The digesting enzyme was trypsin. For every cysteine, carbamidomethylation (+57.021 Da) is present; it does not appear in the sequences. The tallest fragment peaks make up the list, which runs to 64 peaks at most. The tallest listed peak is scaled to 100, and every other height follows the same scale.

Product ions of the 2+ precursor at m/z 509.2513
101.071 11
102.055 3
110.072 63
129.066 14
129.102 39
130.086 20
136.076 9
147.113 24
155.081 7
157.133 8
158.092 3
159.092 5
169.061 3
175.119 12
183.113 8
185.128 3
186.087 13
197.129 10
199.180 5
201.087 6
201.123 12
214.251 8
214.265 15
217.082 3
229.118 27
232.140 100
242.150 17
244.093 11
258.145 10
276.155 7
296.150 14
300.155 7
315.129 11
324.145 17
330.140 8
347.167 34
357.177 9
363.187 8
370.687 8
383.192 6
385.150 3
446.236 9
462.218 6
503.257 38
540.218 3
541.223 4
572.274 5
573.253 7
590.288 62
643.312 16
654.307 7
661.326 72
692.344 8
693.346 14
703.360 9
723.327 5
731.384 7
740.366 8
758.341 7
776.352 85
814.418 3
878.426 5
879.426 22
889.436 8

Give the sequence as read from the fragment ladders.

Precursor: m/z 509.2513; charge: 2+; neutral mass: 1016.488 Da.

y ions read from the C-terminal end; the starting point is water plus a proton (19.018):
y1 175.119: +156.101 = R
y2 232.140: +57.021 = G
y3 347.167: +115.027 = tentatively D
y4 446.236: +99.069 = V
y5 503.257: +57.021 = G
y6 590.288: +87.031 = S
y7 661.326: +71.038 = A
y8 776.352: +115.026 = D
y9 889.436: +113.084 = L/I
Gap between the last y ion and the whole peptide (MH+): 128.06 = a gap that may be Q, or A + G (this step gives no order)

The b ladder begins at 1.007 (a proton) and is read from the N-terminus:
b? 129.066: +128.059 = a gap that may be Q, or A + G (this step gives no order)
b? 242.150: +113.084 = L/I
b? 357.177: +115.027 = D

Combined: <gap 128.059>LDASGV<gap 115.027>GR. These steps give only the mass of each gap. L = Leu or Ile.

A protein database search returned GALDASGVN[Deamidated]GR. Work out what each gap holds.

- GA: calculated 128.059, observed 128.059
- N[Deamidated]: calculated 115.027, observed 115.027
Whole peptide: calculated 1016.489 Da, measured 1016.488.

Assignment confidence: confident
Ions assigned: 101.071: a2, 129.066: b2, 157.133: internal AL-CO, 158.092: y1-NH3, 175.119: y1, 185.128: internal AL, 201.123: internal LD-CO, 229.118: internal LD, 232.140: y2, 242.150: b3, 300.155: internal ALD, 330.140: y3-NH3, 347.167: y3, 357.177: b4, 446.236: y4, 503.257: y5, 590.288: y6, 643.312: y7-H2O, 661.326: y7, 758.341: y8-H2O, 776.352: y8, 889.436: y9